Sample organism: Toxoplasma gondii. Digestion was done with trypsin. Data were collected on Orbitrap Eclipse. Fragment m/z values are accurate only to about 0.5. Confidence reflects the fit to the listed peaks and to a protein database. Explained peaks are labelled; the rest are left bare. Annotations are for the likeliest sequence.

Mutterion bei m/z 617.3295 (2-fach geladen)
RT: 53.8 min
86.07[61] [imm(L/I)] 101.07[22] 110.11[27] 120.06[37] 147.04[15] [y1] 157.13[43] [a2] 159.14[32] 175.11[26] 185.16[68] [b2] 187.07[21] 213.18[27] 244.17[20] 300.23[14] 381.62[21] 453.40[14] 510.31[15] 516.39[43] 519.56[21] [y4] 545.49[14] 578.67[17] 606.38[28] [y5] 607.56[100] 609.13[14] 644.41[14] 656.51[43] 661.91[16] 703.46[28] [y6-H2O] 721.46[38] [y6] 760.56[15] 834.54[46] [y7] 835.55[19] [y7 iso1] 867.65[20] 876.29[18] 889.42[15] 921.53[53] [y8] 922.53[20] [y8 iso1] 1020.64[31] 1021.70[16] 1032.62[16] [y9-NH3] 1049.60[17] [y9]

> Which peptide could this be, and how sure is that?
ALQSLDSLQMK
Reliability: 0.99

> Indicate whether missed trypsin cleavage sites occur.
Missed sites: 0.

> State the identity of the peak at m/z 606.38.
The annotation at m/z 606.38 is y5, which stands for the last 5 residues (SLQMK), charge 1+.